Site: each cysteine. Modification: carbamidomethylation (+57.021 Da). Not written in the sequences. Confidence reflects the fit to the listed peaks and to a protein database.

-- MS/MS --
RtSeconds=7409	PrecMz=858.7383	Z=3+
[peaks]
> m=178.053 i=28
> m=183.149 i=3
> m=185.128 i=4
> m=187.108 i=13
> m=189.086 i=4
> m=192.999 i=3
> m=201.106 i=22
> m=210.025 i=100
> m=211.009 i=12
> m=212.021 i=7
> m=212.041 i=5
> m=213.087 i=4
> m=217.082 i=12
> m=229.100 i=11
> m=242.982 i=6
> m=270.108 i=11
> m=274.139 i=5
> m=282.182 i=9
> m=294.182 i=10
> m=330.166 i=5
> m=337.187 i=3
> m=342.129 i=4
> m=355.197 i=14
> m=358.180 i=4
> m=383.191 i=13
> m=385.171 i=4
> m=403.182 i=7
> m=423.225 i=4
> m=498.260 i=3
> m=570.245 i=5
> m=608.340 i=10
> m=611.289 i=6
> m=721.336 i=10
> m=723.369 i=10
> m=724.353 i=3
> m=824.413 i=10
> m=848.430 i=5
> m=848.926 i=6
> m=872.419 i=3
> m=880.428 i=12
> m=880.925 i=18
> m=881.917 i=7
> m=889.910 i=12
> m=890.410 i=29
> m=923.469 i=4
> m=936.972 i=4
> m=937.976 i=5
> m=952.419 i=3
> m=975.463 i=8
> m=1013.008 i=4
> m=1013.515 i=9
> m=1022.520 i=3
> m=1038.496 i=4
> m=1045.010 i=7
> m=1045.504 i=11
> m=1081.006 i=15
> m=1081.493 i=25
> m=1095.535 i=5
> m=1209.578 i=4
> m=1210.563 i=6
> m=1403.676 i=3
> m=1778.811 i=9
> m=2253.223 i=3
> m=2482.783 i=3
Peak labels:
294.18 → y2
423.23 → y3
824.41 → y7
1095.54 → y10
1210.56 → y11
890.41 → y16++
975.46 → y18++
1081.49 → y20++
185.13 → b2
282.18 → b3
Peptide call: ALPMPDGLPEDIDN[Deamidated]GDVSAKDEFK
How sure: very low
Alternative assignments: ALPMPDGLPEDIDNGDVSAKDEFK selected as M+1 (very low)
Either deamidation, or the instrument picked a heavier isotope.

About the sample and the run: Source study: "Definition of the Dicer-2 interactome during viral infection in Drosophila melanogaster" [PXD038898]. Taxon: Drosophila melanogaster. Sample details: material: whole adult flies; extract: anti-GFP immunoprecipitate. Proteins were cut into peptides with trypsin. Acquisition was done on Q Exactive.